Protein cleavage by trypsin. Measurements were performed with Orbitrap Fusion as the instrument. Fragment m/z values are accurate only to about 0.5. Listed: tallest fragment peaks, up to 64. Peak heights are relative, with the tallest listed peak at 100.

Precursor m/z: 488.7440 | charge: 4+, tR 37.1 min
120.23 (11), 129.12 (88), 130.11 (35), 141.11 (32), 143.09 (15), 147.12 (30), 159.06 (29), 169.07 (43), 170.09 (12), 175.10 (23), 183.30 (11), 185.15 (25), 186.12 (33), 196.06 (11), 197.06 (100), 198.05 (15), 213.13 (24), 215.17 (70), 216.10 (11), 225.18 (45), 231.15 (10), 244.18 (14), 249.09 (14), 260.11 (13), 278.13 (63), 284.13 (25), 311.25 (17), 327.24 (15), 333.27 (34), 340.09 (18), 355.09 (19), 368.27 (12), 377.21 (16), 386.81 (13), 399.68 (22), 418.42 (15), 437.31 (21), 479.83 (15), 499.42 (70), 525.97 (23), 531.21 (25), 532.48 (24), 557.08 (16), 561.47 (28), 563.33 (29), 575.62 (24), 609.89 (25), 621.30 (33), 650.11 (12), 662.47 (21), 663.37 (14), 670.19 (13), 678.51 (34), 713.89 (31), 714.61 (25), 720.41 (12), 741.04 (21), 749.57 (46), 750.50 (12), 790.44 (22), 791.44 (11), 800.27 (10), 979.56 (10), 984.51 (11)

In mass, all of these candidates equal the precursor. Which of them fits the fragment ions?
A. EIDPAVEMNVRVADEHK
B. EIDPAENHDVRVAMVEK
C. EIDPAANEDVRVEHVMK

EIDPAANEDVRVEHVMK, candidate C.

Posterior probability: 99%
Peak assignments: 129.12 y(1)-H2O, 499.42 y(8)++, 215.17 a(2), 278.13 y(2), 749.57 y(13)++, 225.18 b(2)-H2O, 678.51 y(11)++, 333.27 y(8)+++, 621.30 y(10)++, 713.89 y(12)++, 147.12 y(1), 532.48 y(14)+++, 340.09 b(3)-H2O, 557.08 y(9)++, 377.21 y(3), 260.11 y(2)-H2O